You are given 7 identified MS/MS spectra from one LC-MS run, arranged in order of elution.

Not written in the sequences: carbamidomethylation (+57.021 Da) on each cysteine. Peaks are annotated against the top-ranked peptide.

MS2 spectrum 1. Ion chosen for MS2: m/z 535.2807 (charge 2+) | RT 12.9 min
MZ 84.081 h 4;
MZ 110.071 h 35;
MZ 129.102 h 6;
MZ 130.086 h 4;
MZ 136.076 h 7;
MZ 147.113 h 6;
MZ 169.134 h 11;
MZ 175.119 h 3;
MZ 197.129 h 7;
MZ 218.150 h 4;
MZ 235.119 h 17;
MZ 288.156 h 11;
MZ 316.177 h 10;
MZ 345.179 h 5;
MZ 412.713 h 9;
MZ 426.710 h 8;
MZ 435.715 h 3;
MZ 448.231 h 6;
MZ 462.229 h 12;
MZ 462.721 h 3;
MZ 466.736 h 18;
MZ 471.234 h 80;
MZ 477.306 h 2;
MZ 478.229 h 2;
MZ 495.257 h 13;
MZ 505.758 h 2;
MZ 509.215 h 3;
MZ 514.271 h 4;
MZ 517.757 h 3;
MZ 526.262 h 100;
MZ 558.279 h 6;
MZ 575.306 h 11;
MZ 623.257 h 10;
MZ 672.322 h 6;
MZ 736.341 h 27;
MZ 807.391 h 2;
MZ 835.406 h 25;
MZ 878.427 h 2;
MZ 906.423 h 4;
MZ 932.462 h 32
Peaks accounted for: y1 147.113 | y2 218.150 | y4 495.257 | b4 575.306 | b4++ 288.156 | b5++ 345.179 | b6++ 426.710 | b7++ 462.229 | y1-H2O 129.102 | y1-NH3 130.086 | y4-NH3 478.229 | b4-NH3 558.279 | b5-NH3 672.322 | b7-NH3 906.423 | Imm-K-NH3 84.081 | Imm-Y 136.076
Match: RRFDNYAK, 99%
Molecular formula: C47H72N16O13 | Calculated monoisotopic mass: 1068.5465 Da | Precursor error: +0.3 ppm | Matched intensity: 21% | Measured neutral mass: 1068.547 Da

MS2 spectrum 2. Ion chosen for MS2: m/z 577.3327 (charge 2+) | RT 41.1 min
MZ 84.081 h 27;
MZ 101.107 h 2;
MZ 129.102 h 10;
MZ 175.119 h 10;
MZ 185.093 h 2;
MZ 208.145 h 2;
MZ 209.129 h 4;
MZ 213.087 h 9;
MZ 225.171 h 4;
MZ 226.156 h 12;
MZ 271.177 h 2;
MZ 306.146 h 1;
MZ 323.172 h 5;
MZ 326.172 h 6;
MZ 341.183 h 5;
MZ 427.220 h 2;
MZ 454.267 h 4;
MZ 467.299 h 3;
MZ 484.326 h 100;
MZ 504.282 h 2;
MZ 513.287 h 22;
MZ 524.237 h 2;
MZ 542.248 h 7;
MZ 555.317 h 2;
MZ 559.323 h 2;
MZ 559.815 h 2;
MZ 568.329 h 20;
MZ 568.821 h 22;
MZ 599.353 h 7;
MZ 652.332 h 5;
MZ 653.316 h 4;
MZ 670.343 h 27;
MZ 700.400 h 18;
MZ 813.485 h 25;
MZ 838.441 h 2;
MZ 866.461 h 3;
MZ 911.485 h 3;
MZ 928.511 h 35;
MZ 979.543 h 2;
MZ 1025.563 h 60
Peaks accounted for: y1 175.119 | y4 484.326 | y5 599.353 | y6 700.400 | y7 813.485 | y8 928.511 | y9 1025.563 | y9++ 513.287 | b2 226.156 | b3 341.183 | b4 454.267 | b5 555.317 | b6 670.343 | b8 866.461 | b9 979.543 | y2-NH3 271.177 | y4-NH3 467.299 | y8-NH3 911.485 | y9-H2O++ 504.282 | b2-H2O 208.145 | b2-NH3 209.129 | b3-H2O 323.172 | b6-H2O 652.332 | b6-NH3 653.316 | a1 101.107 | precursor-H2O++ 568.329 | precursor-NH3++ 568.821 | PD-CO internal 185.093 | PD internal 213.087 | PDL internal 326.172 | PDLT internal 427.220 | PDLTD internal 542.248 | Imm-K-NH3 84.081
Match: KPDLTDPVLR, 99%
Molecular formula: C51H88N14O16 | Calculated monoisotopic mass: 1152.6503 Da | Precursor error: +0.5 ppm | Matched intensity: 95% | Protein: Cytochrome b6-f complex subunit 4 (petD, P06527) | Location: 6-15 | Measured neutral mass: 1152.651 Da

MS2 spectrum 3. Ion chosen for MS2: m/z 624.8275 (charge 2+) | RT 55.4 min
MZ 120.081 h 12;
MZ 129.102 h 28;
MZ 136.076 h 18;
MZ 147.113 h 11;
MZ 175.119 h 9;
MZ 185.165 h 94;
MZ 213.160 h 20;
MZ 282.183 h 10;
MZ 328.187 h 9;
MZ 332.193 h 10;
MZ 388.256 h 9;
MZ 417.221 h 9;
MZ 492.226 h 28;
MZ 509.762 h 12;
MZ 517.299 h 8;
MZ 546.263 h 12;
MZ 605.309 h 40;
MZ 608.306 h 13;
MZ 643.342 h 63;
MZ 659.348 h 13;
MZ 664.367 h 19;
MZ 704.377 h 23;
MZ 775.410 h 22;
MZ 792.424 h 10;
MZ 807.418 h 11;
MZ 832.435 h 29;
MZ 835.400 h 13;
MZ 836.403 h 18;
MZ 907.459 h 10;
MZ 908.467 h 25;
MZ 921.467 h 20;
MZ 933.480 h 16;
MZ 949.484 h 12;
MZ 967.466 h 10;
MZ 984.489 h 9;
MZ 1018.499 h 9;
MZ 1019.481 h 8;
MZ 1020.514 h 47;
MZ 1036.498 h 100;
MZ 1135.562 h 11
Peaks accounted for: y1 147.113 | y3 388.256 | y4 517.299 | y5 664.367 | y6 792.424 | y7 921.467 | y8 1036.498 | y9 1135.562 | b2 213.160 | b3 328.187 | y1-H2O 129.102 | a2 185.165 | Imm-F 120.081
Match: LVDEQFEQLK, 99%
Molecular formula: C56H89N13O19 | Calculated monoisotopic mass: 1247.6398 Da | Precursor error: +0.5 ppm | Matched intensity: 41% | Protein: Lysine--tRNA ligase (KIW84_046315, A0A9D5AY10) | Location: 155-164 | Measured neutral mass: 1247.640 Da

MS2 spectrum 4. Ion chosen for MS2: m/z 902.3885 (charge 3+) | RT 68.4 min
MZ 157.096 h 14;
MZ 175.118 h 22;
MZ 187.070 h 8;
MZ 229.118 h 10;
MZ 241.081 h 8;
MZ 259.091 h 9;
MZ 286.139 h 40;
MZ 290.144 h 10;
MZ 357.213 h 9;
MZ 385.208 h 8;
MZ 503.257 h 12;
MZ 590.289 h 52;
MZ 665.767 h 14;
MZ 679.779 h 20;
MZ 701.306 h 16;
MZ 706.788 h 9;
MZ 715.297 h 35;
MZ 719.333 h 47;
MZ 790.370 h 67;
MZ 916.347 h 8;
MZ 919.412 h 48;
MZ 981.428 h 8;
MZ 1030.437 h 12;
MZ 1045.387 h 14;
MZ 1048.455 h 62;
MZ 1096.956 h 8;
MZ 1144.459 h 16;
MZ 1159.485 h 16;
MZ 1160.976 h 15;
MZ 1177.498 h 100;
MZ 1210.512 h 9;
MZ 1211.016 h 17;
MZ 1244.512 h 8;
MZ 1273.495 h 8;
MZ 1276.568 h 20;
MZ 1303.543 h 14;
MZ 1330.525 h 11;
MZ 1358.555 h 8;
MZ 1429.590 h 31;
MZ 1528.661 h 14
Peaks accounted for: y1 175.118 | y2 290.144 | y4 503.257 | y5 590.289 | y6 719.333 | y7 790.370 | y8 919.412 | y9 1048.455 | y10 1177.498 | y11 1276.568 | y17++ 981.428 | y20++ 1160.976 | y21++ 1210.512 | y23++ 1303.543 | b2 157.096 | b3 286.139 | b4 385.208 | b11 1244.512 | b12 1358.555 | b12++ 679.779 | b13 1429.590 | b13++ 715.297 | b14 1528.661 | y9-H2O 1030.437 | y10-H2O 1159.485 | b13-NH3++ 706.788 | a4 357.213 | GE internal 187.070 | EV internal 229.118 | EE-H2O internal 241.081 | EE internal 259.091 | y21++ 13C 1211.016
Match: VGEVEDDTHFDNAVEEEAESNVDR, 99%
Molecular formula: C110H165N31O49 | Calculated monoisotopic mass: 2704.1372 Da | Precursor error: +2.4 ppm | Matched intensity: 89% | Measured neutral mass: 2704.144 Da

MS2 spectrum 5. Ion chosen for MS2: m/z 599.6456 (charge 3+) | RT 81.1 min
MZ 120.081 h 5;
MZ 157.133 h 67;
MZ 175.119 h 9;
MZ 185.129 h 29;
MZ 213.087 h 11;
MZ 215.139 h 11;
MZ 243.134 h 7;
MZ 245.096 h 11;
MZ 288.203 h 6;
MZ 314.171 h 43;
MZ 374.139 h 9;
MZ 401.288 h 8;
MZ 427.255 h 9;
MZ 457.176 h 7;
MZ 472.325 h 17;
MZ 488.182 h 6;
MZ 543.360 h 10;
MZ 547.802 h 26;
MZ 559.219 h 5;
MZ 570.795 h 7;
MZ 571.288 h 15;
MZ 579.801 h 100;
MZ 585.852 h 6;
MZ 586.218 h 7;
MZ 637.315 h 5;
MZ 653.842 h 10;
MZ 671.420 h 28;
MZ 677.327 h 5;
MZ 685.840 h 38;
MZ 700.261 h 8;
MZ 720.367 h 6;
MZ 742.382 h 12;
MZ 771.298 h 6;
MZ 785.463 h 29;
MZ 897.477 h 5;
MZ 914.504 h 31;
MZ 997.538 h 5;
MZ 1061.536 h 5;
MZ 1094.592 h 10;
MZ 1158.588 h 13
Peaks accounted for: y1 175.119 | y2 288.203 | y3 401.288 | y4 472.325 | y5 543.360 | y7 671.420 | y8 785.463 | y9 914.504 | y10 1061.536 | y11 1158.588 | y11++ 579.801 | y12++ 637.315 | y13++ 685.840 | y14++ 742.382 | b2 185.129 | b3 314.171 | b4 427.255 | y9-NH3 897.477 | y10-CH4SO 997.538 | y11-CH4SO 1094.592 | y11-CH4SO++ 547.802 | y11-H2O++ 570.795 | y11-NH3++ 571.288 | y13-CH4SO++ 653.842 | y13-NH3++ 677.327 | a2 157.133 | PD internal 213.087 | IE-CO internal 215.139 | IE internal 243.134 | PM[Oxidation] internal 245.096 | PM[Oxidation]E internal 374.139 | PDPM[Oxidation] internal 457.176 | PM[Oxidation]EN internal 488.182 | PM[Oxidation]ENA internal 559.219 | PDPM[Oxidation]E internal 586.218 | PDPM[Oxidation]EN internal 700.261
Match: AIELPDPM[Oxidation]ENAGAALIR, 99%
Molecular formula: C77H129N21O26S | Calculated monoisotopic mass: 1795.9138 Da | Precursor error: +0.6 ppm | Matched intensity: 96% | Measured neutral mass: 1795.915 Da

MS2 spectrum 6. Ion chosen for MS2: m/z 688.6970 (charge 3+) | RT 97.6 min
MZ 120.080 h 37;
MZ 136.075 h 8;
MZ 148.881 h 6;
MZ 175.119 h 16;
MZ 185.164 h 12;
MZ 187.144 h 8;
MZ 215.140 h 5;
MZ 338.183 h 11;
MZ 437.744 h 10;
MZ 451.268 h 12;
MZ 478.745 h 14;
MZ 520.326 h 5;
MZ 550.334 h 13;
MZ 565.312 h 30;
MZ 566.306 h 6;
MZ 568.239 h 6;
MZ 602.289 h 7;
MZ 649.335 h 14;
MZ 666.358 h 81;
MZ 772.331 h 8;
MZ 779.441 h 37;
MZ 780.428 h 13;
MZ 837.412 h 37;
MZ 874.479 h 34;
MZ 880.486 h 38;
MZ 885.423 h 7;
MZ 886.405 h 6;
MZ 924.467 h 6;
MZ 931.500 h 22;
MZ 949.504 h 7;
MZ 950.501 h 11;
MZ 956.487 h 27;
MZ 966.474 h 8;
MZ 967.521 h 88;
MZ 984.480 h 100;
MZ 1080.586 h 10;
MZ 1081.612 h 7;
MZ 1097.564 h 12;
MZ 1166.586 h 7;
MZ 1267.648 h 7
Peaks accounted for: y1 175.119 | y2 338.183 | y4 565.312 | y5 666.358 | y6 779.441 | y7 880.486 | y8 967.521 | b4 451.268 | b5 550.334 | b8 837.412 | b9 984.480 | b10 1097.564 | y5-NH3 649.335 | y8-H2O 949.504 | y8-NH3 950.501 | b9-H2O 966.474 | b11-H2O 1166.586 | a2 185.164 | a9 956.487 | TL-CO internal 187.144 | TL internal 215.140 | Imm-F 120.080 | Imm-Y 136.075
Match: LVTHVDDGFISTLTNLYR, 99%
Molecular formula: C93H146N24O29 | Calculated monoisotopic mass: 2063.0688 Da | Precursor error: +0.2 ppm | Matched intensity: 78% | Protein: Methyltransferase type 11 domain-containing protein (KIW84_035182, A0A9D4Y325) | Location: 68-85 | Measured neutral mass: 2063.069 Da

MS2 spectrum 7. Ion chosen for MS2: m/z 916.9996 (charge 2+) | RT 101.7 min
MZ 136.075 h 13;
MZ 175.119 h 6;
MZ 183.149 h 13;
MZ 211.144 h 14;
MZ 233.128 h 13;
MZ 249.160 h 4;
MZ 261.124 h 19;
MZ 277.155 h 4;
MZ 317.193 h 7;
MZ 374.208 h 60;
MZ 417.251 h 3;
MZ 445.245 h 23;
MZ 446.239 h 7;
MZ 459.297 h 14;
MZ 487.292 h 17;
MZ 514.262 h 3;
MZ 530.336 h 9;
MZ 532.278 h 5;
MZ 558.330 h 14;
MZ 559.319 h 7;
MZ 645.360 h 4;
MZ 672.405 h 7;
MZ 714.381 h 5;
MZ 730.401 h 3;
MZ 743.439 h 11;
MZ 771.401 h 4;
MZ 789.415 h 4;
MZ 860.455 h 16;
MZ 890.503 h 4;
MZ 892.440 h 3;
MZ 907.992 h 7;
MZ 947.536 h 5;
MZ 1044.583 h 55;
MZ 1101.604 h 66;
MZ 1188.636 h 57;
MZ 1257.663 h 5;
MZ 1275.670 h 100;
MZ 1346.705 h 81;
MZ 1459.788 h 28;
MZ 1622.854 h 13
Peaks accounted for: y1 175.119 | y3 317.193 | y4 446.239 | y5 559.319 | y6 672.405 | y7 743.439 | y8 890.503 | y9 947.536 | y10 1044.583 | y11 1101.604 | y12 1188.636 | y13 1275.670 | y14 1346.705 | y15 1459.788 | y15++ 730.401 | y16 1622.854 | y17++ 860.455 | b2 211.144 | b3 374.208 | b4 487.292 | b5 558.330 | b6 645.360 | b8 789.415 | y13-H2O 1257.663 | b7-H2O 714.381 | b8-H2O 771.401 | a2 183.149 | a4 459.297 | a5 530.336 | precursor-H2O++ 907.992 | PY-CO internal 233.128 | YL-CO internal 249.160 | PY internal 261.124 | YL internal 277.155 | PYLA internal 445.245 | PYLAS internal 532.278 | Imm-Y 136.075
Match: LPYLASSGPGFALLEAAR, 99%
Molecular formula: C85H133N21O24 | Calculated monoisotopic mass: 1831.9832 Da | Precursor error: +0.8 ppm | Matched intensity: 99% | Protein: AB hydrolase-1 domain-containing protein (KIW84_077015, A0A9D4VZR7) | Location: 282-299 | Measured neutral mass: 1831.985 Da

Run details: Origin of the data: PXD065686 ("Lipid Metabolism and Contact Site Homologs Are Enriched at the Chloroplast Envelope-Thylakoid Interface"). Sample source (organism): Lathyrus oleraceus. Conditions of this sample: material: chloroplast membrane fraction; extract: sucrose gradient membrane fraction, in-gel tryptic digest. For digestion, trypsin was used. Mass spectrometer: Orbitrap Eclipse.